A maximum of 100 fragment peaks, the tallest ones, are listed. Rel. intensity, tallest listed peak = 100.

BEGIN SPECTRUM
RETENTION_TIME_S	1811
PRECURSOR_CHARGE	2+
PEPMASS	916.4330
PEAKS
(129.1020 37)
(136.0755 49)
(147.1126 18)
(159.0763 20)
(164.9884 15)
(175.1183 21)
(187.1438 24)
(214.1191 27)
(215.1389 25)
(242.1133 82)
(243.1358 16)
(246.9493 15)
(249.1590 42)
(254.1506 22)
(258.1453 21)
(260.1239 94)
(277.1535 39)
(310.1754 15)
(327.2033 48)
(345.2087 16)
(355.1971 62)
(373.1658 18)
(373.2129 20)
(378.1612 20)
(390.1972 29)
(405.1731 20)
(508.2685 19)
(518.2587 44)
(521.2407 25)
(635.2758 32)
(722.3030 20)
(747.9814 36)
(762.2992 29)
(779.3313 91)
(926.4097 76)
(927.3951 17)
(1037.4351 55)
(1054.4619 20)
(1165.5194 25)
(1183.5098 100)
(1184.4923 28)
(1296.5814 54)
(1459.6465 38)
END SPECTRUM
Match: TGTLYIEQFGSNMNEK, 99%
Modifications: none
Formula: C79H122N20O28S
Theoretical neutral mass: 1830.8458 Da
Mass error: +3.1 ppm
Explained intensity: 79%
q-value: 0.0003
Species: Plasmodium falciparum
Neutral mass: 1830.851 Da
Order not fixed by the main ion series: T1-G2, N14-E15
Annotation: 1183.51 = y10, 260.12 = b3, 779.33 = y7, 242.11 = b3-H2O, 926.41 = y8, 355.20 = b4-H2O, 1037.44 = y9-NH3, 1296.58 = y11, 136.08 = Y immonium, 518.26 = b5-H2O, 249.16 = internal LY-CO, 277.15 = internal LY, 1459.65 = y12, 129.10 = y1-H2O, 635.28 = y5, 390.20 = y3, 762.30 = y7-NH3, 521.24 = y4, 215.14 = internal TL, 187.14 = internal TL-CO, 258.15 = y2-H2O, 373.21 = b4, 722.30 = y6, 159.08 = b2, 405.17 = internal EQF, 1054.46 = y9, 373.17 = y3-NH3, 147.11 = y1, 243.14 = internal IE

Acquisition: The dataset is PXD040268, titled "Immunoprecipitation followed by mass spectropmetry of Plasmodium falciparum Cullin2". The sample comes from Plasmodium falciparum 3D7. Sample details: material: asexual blood-stage parasites (saponin-isolated); genotype: PfCullin-2-cDDHA knock-in (HA-tagged); treatment: bait PfCullin-2-HA; extract: anti-HA immunoprecipitate. Digest: trypsin. Precursors were fragmented using HCD; instrument: Q Exactive HF.